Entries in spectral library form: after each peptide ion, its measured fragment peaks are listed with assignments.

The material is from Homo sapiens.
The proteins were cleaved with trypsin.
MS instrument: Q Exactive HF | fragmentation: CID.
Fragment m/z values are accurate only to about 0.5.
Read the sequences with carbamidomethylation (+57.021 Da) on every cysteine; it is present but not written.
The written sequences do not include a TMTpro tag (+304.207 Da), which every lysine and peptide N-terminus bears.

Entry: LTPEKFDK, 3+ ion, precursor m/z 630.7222
418.38	0.16 [b_1]
451.31	0.36 [y_1]
452.41	0.08 [y_1 isotope]
471.48	0.21
491.10	0.08
492.19	0.09
519.29	0.11 [b_2]
531.32	0.16
550.50	0.07
565.72	0.16
573.56	0.11 [y_4²⁺]
589.51	0.11 [b_5²⁺]
595.52	0.18
604.47	0.13
605.67	0.11
608.63	0.08
610.43	0.07
612.43	0.10
613.39	0.21
616.01	0.12
619.73	0.07
621.95	0.35
686.27	0.16 [y_6²⁺]
720.58	0.30 [b_7²⁺]
737.03	0.14 [y_7²⁺]
769.45	0.10
793.78	0.08
831.12	0.09
857.97	0.09
865.31	0.28
866.21	0.22
867.21	1.00
868.19	0.53
869.07	0.11
880.84	0.08
1100.63	0.13
1101.58	0.08
1102.60	0.07
1103.61	0.10
1105.55	0.10
Confidence: 0.99

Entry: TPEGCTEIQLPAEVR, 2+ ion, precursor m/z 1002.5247
333.21	0.11
406.32	0.27 [b_1]
496.33	0.09
524.33	0.29
571.36	0.30 [y_5]
609.40	0.10
632.43	0.14 [b_3]
637.37	0.50
683.48	0.09
684.34	0.12 [y_6]
706.49	0.09
724.39	0.79
810.58	0.09
812.46	0.15 [y_7]
820.51	0.09
925.47	0.19 [y_8]
936.10	0.16
936.88	0.28
950.11	0.11
956.84	0.09
958.48	0.11
969.49	0.08
970.59	0.27
971.62	0.09
980.63	0.20
984.55	1.00
985.48	0.11
993.69	0.21 [prec-H2O²⁺]
1079.45	0.13 [b_7]
1320.65	0.20 [b_9]
1372.67	0.22 [y_12]
1433.71	0.25 [b_10]
1434.77	0.09 [b_10 isotope]
1598.79	0.65 [y_14]
1599.78	0.27 [y_14 isotope]
1843.84	0.09
1846.86	0.16
1847.82	0.12
1848.82	0.16
1849.84	0.12
Confidence: 0.99